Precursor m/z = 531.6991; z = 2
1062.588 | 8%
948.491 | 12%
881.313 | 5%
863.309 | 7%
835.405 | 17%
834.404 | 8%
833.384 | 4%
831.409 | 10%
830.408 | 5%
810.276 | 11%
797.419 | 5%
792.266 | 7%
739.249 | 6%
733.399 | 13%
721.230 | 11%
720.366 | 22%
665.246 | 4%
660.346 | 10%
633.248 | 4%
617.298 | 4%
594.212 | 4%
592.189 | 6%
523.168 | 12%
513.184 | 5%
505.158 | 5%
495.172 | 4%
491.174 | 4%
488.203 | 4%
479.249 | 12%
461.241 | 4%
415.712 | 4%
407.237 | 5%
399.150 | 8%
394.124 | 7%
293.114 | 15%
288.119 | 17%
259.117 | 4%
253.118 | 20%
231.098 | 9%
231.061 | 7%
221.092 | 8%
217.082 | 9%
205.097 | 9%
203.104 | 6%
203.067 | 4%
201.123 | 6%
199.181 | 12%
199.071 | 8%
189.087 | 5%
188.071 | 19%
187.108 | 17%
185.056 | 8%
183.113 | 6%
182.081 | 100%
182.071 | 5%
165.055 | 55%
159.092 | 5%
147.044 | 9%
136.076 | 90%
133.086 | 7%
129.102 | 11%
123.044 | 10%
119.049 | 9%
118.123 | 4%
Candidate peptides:
1) DDYESEAAY - 99%
PTMs: none | Chemical formula: C45H59N9O21 | Mass error: +1.0 ppm | Backbone bonds with an ion: 6 of 8 | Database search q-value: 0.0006 | From protein: Eukaryotic translation initiation factor 3 subunit L (EIF3L, Q9Y262) | Residues: 6-14
Peaks accounted for:
1062.588 | 8% ?
948.491 | 12% ?
881.313 | 5% b8
863.309 | 7% b8-H2O
835.405 | 17% ?
834.404 | 8% ?
833.384 | 4% ?
831.409 | 10% ?
830.408 | 5% ?
810.276 | 11% b7
797.419 | 5% ?
792.266 | 7% b7-H2O
739.249 | 6% b6
733.399 | 13% ?
721.230 | 11% b6-H2O
720.366 | 22% ?
665.246 | 4% ?
660.346 | 10% ?
633.248 | 4% ?
617.298 | 4% ?
594.212 | 4% ?
592.189 | 6% b5-H2O
523.168 | 12% b4
513.184 | 5% ?
505.158 | 5% b4-H2O
495.172 | 4% a4
491.174 | 4% ?
488.203 | 4% ?
479.249 | 12% ?
461.241 | 4% ?
415.712 | 4% ?
407.237 | 5% ?
399.150 | 8% ?
394.124 | 7% b3
293.114 | 15% ?
288.119 | 17% internal SEA
259.117 | 4% ?
253.118 | 20% y2
231.098 | 9% ?
231.061 | 7% b2
221.092 | 8% ?
217.082 | 9% ?
205.097 | 9% ?
203.104 | 6% ?
203.067 | 4% a2
201.123 | 6% ?
199.181 | 12% ?
199.071 | 8% ?
189.087 | 5% ?
188.071 | 19% ?
187.108 | 17% ?
185.056 | 8% ?
183.113 | 6% ?
182.081 | 100% y1
182.071 | 5% ?
165.055 | 55% ?
159.092 | 5% ?
147.044 | 9% ?
136.076 | 90% imm. Y
133.086 | 7% ?
129.102 | 11% ?
123.044 | 10% ?
119.049 | 9% ?
118.123 | 4% ?

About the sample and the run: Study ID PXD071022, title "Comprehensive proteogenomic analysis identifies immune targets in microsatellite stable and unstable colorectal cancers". Sample origin: Homo sapiens. Sample details: material: primary tumor tissue (large intestine); clinical group: colorectal adenocarcinoma; extract: HLA class I peptides (W6/32 immunoprecipitation). These are peptides measured without any protease digest. Acquisition instrument: Orbitrap Ascend.